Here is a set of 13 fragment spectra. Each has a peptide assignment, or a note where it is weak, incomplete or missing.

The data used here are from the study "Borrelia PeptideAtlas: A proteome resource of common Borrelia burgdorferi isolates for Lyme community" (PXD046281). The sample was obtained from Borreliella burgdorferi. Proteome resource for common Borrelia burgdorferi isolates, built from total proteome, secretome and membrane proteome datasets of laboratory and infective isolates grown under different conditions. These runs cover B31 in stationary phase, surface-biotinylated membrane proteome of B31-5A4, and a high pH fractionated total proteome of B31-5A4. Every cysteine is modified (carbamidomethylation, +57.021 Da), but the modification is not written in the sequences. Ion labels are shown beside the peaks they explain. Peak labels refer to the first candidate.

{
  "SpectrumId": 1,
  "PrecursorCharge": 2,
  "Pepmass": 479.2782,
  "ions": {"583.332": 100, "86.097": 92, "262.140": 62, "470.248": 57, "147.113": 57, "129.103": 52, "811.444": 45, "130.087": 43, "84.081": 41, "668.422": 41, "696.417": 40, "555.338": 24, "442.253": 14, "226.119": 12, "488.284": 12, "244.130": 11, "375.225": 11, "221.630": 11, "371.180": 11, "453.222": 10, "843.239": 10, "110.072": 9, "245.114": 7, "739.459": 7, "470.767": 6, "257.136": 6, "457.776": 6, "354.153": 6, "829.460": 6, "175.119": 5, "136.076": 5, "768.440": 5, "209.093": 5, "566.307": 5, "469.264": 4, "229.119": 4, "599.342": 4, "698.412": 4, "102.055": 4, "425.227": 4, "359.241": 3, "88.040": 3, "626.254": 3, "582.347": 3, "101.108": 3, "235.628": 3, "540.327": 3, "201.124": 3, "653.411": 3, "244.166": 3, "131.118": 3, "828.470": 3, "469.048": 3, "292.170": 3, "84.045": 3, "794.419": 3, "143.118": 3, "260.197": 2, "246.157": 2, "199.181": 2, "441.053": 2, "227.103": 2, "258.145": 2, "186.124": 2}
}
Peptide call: no peptide assigned

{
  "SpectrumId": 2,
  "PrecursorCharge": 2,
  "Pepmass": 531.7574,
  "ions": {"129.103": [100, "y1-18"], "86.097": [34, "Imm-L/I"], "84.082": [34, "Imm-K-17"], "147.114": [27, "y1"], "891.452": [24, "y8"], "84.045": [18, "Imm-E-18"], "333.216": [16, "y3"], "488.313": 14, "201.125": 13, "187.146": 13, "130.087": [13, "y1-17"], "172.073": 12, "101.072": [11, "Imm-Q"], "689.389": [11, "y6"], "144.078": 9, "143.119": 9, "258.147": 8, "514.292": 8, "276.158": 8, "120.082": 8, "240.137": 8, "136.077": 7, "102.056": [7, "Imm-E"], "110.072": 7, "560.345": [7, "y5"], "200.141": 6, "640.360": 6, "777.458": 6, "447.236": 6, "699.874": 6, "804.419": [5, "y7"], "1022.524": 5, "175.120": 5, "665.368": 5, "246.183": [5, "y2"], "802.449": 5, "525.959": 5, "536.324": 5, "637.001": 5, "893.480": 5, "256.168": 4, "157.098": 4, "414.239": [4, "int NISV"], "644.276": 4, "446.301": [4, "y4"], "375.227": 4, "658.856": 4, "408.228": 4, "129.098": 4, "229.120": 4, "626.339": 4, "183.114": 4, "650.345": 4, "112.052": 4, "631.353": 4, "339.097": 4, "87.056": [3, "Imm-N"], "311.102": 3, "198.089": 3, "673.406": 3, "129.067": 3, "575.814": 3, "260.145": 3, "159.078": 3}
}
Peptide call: [Acetyl]-QSDENISVK isolated at M+1 (confidence 85%); alternatively another sequence or form (confidence 15%)

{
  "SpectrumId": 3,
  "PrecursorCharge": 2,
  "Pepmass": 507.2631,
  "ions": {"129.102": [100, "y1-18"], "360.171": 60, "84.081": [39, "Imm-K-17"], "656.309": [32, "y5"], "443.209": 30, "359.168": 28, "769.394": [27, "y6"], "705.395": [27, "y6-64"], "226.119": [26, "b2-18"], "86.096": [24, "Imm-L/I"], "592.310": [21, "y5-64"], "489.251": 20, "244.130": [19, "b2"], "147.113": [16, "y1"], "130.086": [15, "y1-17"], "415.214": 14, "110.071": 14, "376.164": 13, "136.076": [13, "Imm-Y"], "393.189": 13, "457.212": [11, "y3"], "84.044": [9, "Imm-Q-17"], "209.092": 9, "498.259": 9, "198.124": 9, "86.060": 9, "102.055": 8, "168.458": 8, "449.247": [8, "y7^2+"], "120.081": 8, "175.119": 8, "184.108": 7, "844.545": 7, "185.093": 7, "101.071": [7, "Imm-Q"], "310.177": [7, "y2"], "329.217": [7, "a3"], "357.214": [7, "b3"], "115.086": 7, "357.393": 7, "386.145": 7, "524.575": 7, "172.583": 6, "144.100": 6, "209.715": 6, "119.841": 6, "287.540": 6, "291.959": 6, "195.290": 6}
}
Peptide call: DKIAQM[Oxidation]YK isolated at M+1 (confidence 99%)

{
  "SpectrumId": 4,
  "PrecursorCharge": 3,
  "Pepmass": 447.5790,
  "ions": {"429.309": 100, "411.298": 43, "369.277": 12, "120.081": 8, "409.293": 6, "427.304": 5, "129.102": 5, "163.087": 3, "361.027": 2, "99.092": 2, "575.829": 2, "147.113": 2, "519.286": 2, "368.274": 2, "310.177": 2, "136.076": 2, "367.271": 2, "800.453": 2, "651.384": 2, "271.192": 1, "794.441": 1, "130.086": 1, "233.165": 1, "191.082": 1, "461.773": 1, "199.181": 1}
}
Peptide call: unknown

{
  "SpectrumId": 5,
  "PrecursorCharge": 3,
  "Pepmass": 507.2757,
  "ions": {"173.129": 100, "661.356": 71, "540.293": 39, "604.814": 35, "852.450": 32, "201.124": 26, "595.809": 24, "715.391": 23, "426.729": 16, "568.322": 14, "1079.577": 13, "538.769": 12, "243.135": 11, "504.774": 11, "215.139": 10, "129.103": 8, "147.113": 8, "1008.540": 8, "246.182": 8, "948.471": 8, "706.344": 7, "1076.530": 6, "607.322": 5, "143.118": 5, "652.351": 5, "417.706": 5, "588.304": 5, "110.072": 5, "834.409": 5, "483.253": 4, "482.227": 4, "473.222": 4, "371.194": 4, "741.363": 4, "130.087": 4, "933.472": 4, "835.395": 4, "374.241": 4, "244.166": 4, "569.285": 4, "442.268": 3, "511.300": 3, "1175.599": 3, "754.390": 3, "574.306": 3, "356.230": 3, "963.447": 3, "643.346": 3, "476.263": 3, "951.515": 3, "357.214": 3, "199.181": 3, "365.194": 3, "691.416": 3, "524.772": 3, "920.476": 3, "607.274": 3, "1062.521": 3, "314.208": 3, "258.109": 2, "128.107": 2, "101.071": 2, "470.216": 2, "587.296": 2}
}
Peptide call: unassigned

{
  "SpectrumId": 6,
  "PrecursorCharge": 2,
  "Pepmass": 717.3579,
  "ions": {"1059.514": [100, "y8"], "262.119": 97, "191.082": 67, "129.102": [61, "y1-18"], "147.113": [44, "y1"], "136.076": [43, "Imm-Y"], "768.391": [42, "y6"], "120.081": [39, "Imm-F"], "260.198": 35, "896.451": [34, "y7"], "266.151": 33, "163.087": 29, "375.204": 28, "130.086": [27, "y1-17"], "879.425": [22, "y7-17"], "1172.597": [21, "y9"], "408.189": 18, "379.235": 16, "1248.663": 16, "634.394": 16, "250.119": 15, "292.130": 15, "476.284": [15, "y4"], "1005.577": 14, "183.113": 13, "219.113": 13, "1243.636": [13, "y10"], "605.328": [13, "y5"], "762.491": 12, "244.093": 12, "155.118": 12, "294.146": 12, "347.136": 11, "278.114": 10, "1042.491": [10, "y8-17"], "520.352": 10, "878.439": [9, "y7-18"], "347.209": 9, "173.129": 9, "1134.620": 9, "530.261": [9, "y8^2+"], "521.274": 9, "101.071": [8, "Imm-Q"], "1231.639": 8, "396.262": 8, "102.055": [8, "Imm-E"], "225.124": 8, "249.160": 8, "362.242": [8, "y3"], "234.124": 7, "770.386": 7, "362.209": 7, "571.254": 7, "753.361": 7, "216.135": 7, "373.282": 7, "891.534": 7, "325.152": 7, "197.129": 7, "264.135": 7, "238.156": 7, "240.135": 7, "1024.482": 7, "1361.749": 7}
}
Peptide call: [Acetyl]-FAIYQYENSKK isolated at M+1 (confidence 99%)

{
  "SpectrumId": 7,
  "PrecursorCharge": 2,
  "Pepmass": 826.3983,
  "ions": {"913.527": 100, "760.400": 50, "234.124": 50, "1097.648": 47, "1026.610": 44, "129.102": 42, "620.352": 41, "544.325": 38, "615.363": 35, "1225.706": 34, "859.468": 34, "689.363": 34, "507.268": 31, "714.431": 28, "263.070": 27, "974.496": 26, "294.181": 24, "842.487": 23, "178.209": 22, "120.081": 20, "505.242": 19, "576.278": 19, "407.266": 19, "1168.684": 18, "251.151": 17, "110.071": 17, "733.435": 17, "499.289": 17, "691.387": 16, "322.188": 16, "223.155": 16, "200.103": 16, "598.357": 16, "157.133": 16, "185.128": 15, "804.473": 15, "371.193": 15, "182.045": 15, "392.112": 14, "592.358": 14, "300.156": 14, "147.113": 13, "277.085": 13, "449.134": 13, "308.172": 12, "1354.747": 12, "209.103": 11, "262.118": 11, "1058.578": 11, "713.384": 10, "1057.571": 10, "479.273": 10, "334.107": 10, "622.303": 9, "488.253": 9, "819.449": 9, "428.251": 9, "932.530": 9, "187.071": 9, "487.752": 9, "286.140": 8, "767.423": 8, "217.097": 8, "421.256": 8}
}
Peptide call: unidentified

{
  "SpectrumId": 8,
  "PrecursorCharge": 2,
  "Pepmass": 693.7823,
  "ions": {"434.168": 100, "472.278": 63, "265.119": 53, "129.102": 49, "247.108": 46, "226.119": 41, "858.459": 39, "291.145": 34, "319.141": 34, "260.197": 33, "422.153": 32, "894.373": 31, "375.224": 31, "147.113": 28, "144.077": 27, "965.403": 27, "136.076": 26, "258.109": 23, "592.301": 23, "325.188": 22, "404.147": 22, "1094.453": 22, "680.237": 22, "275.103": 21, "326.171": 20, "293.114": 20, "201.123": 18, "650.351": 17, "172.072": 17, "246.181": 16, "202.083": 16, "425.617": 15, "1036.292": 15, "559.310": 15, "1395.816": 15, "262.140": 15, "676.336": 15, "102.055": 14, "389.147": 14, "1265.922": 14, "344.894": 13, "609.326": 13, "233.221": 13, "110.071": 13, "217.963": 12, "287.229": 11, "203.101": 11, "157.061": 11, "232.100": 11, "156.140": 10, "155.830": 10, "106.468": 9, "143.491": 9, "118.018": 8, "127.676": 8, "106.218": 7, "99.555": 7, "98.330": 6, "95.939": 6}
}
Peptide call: no reliable match

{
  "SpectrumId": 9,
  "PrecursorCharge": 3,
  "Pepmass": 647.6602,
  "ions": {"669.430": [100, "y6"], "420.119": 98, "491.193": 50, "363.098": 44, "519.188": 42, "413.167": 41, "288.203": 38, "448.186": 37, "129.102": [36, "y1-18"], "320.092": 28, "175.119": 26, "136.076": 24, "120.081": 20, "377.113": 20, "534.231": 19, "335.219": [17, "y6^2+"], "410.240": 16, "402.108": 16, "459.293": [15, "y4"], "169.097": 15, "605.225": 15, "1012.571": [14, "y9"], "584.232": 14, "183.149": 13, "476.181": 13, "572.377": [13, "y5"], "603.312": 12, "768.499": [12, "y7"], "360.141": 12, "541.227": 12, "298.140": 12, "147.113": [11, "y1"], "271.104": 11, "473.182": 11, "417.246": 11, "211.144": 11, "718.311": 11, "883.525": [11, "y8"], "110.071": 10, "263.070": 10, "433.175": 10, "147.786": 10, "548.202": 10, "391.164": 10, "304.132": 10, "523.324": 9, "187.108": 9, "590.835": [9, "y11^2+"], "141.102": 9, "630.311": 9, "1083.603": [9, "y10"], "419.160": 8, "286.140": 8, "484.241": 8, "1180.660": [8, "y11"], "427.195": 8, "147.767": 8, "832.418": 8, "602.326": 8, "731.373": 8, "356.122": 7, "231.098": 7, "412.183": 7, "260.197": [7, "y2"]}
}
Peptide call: [Acetyl]-GDM[Oxidation]GVEIPAEDVPIAQLK isolated at M+1 (confidence 99%)

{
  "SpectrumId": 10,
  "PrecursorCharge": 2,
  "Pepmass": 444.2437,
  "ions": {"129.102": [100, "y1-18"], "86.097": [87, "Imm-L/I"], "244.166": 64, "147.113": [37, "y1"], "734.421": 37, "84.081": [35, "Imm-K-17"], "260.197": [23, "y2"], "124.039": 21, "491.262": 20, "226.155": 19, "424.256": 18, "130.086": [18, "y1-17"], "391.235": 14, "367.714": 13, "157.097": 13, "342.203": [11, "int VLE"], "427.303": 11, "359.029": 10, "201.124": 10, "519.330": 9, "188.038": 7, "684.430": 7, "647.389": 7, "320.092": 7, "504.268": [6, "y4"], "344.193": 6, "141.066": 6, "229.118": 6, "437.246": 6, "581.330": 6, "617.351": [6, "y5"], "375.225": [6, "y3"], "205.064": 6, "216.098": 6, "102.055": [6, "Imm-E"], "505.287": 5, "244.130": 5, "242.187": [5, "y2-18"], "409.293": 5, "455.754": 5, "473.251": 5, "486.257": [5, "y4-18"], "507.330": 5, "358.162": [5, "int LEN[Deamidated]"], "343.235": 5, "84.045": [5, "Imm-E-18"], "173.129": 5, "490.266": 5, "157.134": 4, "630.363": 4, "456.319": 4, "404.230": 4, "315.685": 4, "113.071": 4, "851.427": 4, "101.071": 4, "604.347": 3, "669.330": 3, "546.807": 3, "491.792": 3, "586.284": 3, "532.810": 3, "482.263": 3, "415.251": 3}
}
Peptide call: NGVLEN[Deamidated]LK (confidence 99%)

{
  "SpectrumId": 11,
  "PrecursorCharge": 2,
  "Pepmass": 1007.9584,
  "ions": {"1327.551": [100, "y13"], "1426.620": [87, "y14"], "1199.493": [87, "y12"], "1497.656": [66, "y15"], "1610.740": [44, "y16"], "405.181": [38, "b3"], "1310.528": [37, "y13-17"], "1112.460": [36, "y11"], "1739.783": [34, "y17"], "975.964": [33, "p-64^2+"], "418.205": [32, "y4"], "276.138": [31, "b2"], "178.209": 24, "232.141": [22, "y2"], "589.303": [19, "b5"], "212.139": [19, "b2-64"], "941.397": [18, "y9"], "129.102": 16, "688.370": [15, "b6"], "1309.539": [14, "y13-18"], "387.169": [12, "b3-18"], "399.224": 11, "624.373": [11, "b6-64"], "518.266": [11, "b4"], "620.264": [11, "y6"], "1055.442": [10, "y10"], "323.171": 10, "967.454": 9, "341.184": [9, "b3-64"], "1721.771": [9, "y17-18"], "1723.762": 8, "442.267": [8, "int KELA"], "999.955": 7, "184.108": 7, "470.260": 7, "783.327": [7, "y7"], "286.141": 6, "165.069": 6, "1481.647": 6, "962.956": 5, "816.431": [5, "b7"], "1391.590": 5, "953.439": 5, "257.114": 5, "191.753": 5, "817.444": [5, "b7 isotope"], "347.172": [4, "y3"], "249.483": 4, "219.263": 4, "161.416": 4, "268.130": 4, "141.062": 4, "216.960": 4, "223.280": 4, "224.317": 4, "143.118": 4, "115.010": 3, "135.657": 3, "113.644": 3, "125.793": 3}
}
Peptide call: M[Oxidation]KELAVQSGNGTYSDADRG (confidence 99%)

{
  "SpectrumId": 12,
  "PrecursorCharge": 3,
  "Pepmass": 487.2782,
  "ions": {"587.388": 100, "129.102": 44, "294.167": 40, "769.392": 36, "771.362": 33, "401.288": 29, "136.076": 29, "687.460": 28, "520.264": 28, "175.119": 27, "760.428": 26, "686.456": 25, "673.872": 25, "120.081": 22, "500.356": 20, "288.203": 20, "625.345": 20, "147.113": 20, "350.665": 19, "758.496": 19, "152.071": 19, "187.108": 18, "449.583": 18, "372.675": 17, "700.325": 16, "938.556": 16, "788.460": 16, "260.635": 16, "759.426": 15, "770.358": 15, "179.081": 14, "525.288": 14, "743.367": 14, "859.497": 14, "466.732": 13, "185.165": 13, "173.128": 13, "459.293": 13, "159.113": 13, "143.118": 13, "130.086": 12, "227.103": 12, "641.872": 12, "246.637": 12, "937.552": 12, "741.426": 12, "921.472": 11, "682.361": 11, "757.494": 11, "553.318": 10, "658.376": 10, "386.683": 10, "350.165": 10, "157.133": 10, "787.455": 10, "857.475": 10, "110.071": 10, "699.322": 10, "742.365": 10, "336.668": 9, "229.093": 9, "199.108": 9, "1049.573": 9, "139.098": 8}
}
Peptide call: no peptide assigned

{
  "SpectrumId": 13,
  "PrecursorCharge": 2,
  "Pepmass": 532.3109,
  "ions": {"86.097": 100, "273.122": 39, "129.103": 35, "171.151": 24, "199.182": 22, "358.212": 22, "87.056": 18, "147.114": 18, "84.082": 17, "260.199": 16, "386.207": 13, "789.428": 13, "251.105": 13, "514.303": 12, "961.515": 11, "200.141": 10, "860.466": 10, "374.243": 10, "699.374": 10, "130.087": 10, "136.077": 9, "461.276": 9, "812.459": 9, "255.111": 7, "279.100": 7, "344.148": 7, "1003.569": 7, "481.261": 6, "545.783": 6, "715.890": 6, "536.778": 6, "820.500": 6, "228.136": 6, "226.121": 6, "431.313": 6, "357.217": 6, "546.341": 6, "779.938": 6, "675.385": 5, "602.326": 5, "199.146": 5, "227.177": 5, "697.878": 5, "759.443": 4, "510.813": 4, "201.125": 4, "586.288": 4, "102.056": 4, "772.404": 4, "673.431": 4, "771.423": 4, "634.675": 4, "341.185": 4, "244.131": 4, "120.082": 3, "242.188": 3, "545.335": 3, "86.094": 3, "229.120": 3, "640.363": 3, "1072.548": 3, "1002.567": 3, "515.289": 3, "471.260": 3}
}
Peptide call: none found